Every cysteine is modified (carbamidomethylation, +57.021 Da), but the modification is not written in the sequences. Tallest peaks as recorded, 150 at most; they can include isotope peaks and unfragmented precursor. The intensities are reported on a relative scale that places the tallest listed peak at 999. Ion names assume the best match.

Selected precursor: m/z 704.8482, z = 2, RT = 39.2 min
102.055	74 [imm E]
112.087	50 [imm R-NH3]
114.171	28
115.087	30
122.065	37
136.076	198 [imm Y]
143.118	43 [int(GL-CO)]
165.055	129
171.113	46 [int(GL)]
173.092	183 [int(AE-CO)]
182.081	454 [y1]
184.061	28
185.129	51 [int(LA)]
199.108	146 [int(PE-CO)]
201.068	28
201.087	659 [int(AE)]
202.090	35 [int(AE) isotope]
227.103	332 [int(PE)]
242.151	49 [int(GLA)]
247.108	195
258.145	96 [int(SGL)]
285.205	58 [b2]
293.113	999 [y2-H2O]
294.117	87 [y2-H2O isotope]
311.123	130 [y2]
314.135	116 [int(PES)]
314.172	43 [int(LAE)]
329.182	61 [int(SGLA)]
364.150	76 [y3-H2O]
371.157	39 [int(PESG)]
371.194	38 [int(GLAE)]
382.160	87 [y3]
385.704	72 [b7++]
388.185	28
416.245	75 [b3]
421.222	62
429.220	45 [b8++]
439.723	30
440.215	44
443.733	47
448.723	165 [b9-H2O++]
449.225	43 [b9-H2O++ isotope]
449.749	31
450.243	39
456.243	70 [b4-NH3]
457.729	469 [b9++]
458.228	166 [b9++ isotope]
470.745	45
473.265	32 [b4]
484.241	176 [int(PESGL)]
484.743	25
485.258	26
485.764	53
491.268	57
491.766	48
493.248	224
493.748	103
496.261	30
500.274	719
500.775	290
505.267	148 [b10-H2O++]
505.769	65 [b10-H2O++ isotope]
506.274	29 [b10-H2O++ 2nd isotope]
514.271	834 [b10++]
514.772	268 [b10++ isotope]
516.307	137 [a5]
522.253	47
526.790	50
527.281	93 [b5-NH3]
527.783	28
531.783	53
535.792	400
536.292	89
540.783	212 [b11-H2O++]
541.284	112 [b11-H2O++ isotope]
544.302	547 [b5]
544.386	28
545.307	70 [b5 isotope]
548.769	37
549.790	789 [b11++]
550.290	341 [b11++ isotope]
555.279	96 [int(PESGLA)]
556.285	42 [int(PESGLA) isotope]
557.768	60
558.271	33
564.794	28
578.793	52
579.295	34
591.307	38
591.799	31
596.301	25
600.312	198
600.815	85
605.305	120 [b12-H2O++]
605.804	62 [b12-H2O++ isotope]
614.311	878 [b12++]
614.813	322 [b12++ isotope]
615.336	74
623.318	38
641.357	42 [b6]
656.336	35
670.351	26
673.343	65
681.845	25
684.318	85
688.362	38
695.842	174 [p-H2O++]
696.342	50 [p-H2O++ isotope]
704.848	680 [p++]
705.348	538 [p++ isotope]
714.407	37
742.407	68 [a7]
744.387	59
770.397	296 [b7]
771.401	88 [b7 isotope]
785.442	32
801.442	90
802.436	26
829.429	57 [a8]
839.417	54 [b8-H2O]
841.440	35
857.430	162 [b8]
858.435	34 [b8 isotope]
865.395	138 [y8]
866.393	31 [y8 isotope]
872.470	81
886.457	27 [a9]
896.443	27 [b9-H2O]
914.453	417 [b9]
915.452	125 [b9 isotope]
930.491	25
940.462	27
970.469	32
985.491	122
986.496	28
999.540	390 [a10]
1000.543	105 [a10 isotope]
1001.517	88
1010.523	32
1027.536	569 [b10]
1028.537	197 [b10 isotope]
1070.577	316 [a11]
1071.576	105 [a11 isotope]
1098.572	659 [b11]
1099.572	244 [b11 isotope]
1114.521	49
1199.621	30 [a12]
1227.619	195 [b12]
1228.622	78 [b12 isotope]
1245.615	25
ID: RKMGAPESGLAEY, probability 99%
PTMs: none | Elemental formula: C60H97N17O20S | Share of listed intensity explained: 77% | Bond coverage: 11 of 12 | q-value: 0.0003 | Source protein: Ferritin heavy chain (FTH1, P02794)

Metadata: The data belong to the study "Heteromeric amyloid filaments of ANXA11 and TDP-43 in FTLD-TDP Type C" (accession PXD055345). The sample originates from Homo sapiens. Conditions of this sample: material: prefrontal cortex, sarkosyl-insoluble filament extract; clinical group: FTLD-TDP type C; extract: sarkosyl-insoluble, chymotrypsin digest; fraction: 1. Protease: chymotrypsin. Acquired on Q Exactive Plus with HCD.